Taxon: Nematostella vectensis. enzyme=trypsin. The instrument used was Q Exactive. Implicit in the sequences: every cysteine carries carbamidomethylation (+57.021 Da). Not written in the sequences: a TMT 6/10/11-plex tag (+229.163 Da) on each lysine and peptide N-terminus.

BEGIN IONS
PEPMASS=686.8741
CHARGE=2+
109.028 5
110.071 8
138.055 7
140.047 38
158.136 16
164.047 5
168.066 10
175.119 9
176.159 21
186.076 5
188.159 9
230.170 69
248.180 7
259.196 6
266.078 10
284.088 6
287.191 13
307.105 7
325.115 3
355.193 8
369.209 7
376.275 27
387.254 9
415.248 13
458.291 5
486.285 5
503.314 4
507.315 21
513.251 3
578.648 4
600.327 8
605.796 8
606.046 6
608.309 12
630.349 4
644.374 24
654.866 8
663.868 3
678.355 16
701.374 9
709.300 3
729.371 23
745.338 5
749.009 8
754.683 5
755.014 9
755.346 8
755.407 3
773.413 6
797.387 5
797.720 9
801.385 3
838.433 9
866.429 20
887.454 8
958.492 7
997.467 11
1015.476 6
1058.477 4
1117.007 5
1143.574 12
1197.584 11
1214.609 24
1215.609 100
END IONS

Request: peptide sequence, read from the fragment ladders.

The 2+ precursor ion, m/z 686.8741, has neutral mass 1371.734 Da.

y ions read from the C-terminal end; the starting point is water plus a proton (19.018):
y1 376.275: +357.257 = K(+229.16)
y2 507.315: +131.040 = M
y3 644.374: +137.059 = H
y4 773.413: +129.039 = E
y5 887.454: +114.041 = N
y6 958.492: +71.038 = A
Final y -> MH+: 414.25 = possibly A + N, or G + Q, after taking off the terminal +229.16

In the b series, reading runs from the N-terminus and begins at a proton (1.007):
b1 287.191: +286.184 = G with the terminal +229.16
b2 415.248: +128.057 = Q
b3 486.285: +71.037 = A
b4 600.327: +114.042 = N
b5 729.371: +129.044 = E
b6 866.429: +137.058 = H
b7 997.467: +131.038 = M
From the last b ion to the whole peptide (MH+, less water): 357.26 = K(+229.16)

For the matched peptide, GQANEHMK, the calculated mass is 1371.733 Da.

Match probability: 99%
Labelled peaks:
- 230.170: tag ion
- 376.275: y1
- 644.374: y3
- 729.371: b5
- 507.315: y2
- 866.429: b6
- 678.355: p-NH3++
- 415.248: b2
- 287.191: b1
- 997.467: b7
- 387.254: a2
- 838.433: a6
- 701.374: a5
- 600.327: b4
- 887.454: y5
- 110.071: H immonium
- 958.492: y6
- 773.413: y4
- 259.196: a1
- 458.291: a3
- 486.285: b3
- 755.407: y4-H2O